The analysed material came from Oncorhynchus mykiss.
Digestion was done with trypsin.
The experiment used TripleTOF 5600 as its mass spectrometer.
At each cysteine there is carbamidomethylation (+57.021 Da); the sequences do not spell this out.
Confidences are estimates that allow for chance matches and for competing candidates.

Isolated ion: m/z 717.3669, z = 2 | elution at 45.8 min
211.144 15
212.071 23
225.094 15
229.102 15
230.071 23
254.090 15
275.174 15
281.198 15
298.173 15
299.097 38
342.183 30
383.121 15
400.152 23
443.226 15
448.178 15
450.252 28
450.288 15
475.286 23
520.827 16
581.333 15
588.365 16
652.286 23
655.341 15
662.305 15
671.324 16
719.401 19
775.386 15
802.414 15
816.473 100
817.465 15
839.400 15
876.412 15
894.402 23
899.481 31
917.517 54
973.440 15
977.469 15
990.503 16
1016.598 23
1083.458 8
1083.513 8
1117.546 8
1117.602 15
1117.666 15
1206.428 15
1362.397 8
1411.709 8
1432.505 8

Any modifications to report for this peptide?
Nope.

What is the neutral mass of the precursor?
Neutral mass = 2 × (m/z − 1.00728) = 1432.719 Da.

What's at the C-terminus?
The residue is lysine (K).

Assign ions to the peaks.
mz,ion
275.174,y2+ +QK
475.286,y4+ +TV
588.365,y5+ +L
719.401,y6+ +M
816.473,y7+ +P
917.517,y8+ +T
1016.598,y9+ +V
450.252,y8-H2O++
212.071,b2-H2O+
299.097,b3-H2O+
400.152,b4-H2O+

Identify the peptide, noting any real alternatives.
- DNSTVTPMLTVQK - almost certain

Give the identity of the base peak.
m/z 816.473 = y7+; the last 7 residues (PMLTVQK), charge 1+.

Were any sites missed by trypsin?
Count: 0.

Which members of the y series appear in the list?
y2, y4, y5, y6, y7, y8 and y9.